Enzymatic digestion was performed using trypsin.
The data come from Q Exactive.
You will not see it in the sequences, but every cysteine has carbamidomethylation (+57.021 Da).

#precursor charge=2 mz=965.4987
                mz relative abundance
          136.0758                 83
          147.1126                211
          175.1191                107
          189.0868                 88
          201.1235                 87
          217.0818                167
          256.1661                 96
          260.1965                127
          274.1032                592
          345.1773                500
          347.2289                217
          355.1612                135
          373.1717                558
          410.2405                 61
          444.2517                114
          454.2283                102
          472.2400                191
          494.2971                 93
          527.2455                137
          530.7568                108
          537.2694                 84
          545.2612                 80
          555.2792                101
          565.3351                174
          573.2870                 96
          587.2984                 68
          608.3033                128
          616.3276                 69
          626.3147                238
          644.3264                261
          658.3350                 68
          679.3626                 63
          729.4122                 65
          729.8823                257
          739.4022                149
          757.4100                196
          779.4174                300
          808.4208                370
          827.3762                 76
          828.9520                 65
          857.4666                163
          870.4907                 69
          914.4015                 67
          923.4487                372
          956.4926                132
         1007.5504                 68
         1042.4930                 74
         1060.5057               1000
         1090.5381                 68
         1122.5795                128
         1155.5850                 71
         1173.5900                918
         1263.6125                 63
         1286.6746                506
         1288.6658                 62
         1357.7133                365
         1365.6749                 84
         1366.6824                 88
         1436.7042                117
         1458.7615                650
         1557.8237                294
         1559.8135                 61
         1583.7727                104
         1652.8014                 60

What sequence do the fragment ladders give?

With a charge of 2+, the precursor at m/z 965.4987 amounts to 1928.983 Da as a neutral molecule.

Take water plus a proton (19.018) as the start and read the y series from the C-terminus:
y1 147.1126: +128.0948 = K
y2 260.1965: +113.0839 = L/I
y3 347.2289: +87.0324 = S
y4 494.2971: +147.0682 = F
y5 565.3351: +71.0380 = A
y? 808.4208: +243.0857 = a gap (could be D + Q, or E + N, or G + W, in either order)
y? 923.4487: +115.0279 = D
y? 1060.5057: +137.0570 = H
y? 1173.5900: +113.0843 = L/I
y? 1286.6746: +113.0846 = L/I
y? 1357.7133: +71.0387 = A
y? 1458.7615: +101.0482 = T
y? 1557.8237: +99.0622 = V
MH+ - last y ion: 372.17 = possibly W + W

The b ions, taken from the N-terminus, build up from a proton (1.007):
b2 217.0818: +216.0745 = a gap (could be D + T, or E + S, in either order)
b3 274.1032: +57.0214 = G
b4 373.1717: +99.0685 = V
b5 472.2400: +99.0683 = V
b6 573.2870: +101.0470 = T
b7 644.3264: +71.0394 = A
b8 757.4100: +113.0836 = L/I
b9 870.4907: +113.0807 = L/I
b10 1007.5504: +137.0597 = H
b11 1122.5795: +115.0291 = D
b? 1365.6749: +243.0954 = a gap (could be D + Q, or E + N, or G + W, in either order)
b? 1436.7042: +71.0293 = A
b? 1583.7727: +147.0685 = F
Between the last b ion and the whole peptide (MH+ - H2O): 328.21 = a gap, not read here

Sequence with mass gaps: {216.0745}GVVTALLHD{243.0954}AFSLK. Each L may be isoleucine.

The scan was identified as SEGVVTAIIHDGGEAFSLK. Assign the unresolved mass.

SE accounts for the 216.0745 gap (calc. 216.075).
GGE accounts for the 243.0954 gap (calc. 243.086).
The whole peptide comes to 1928.984 Da, against 1928.983 measured.

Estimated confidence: confident
Assigned peaks: 1060.5057 (y10), 1173.5900 (y11), 1458.7615 (y14), 274.1032 (b3), 373.1717 (b4), 1286.6746 (y12), 345.1773 (a4), 923.4487 (y9), 808.4208 (y8), 1357.7133 (y13), 779.4174 (y15++), 1557.8237 (y15), 644.3264 (b7), 729.8823 (y14++), 626.3147 (b7-H2O), 347.2289 (y3), 147.1126 (y1), 757.4100 (b8), 472.2400 (b5), 565.3351 (y5), 217.0818 (b2), 857.4666 (y17++), 739.4022 (b8-H2O), 355.1612 (b4-H2O), 956.4926 (prec-H2O++), 1122.5795 (b11), 260.1965 (y2), 1436.7042 (b15), 530.7568 (y10++), 1583.7727 (b16), 454.2283 (b5-H2O), 555.2792 (b6-H2O), 256.1661 (int(GVV)), 573.2870 (b6), 494.2971 (y4), 1366.6824 (b14 isotope), 189.0868 (a2), 201.1235 (int(VT)), 1365.6749 (b14), 1042.4930 (y10-H2O), 1155.5850 (y11-H2O), 870.4907 (b9), 616.3276 (a7), 587.2984 (y11++), 1007.5504 (b10), 828.9520 (y16++), 729.4122 (a8), 679.3626 (y13++), 1652.8014 (b17-H2O)